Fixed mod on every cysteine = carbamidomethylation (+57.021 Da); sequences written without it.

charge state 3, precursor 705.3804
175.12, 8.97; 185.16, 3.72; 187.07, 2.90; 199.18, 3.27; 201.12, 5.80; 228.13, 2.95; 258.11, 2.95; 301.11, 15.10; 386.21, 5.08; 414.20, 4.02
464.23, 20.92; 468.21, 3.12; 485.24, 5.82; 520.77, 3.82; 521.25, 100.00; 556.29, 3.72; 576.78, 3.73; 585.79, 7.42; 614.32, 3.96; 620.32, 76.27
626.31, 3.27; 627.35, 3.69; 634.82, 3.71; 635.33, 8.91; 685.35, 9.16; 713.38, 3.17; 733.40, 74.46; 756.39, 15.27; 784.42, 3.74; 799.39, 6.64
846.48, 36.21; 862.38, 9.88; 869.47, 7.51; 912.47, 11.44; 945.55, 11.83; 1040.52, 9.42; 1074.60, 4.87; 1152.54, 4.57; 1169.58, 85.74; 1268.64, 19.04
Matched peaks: 175.12 -> y1 +R | 464.23 -> y4 +GMT | 521.25 -> y5 +G | 620.32 -> y6 +V | 733.40 -> y7 +L | 846.48 -> y8 +I | 945.55 -> y9 +V | 1074.60 -> y10 +E | 187.07 -> b2 +DA | 301.11 -> b3 +N | 414.20 -> b4 +L | 485.24 -> b5 +A | 799.39 -> b8 +AKD | 912.47 -> b9 +I | 1040.52 -> b10 +Q | 520.77 -> b10(2+) | 1169.58 -> b11 +E | 1268.64 -> b12 +V | 634.82 -> b12(2+) | 468.21 -> b5-NH3 | 1152.54 -> b11-NH3 | 576.78 -> b11-NH3(2+) | 626.31 -> b12-NH3(2+) | 386.21 -> a4 | 228.13 -> internal-NL | 258.11 -> internal-QE
Candidate: DANLAAKDIQEVILVGGMTR
Estimated confidence: very high, 99%
Molecular formula: C90H156N26O30S
Calculated mass: 2113.1201 Da
Mass error: -0.4 ppm
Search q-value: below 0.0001
Protein: Iron-sulfur cluster biogenesis chaperone, mitochondrial (SMACR_03781, A0A8S8ZHR6)
Residues: 364-383
Order taken from the database: D1-A2, A6-D8, G17-T19

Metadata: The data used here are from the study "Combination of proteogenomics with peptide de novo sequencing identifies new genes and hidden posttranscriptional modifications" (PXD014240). Sample: Sordaria macrospora. Proteins were proteolysed with trypsin.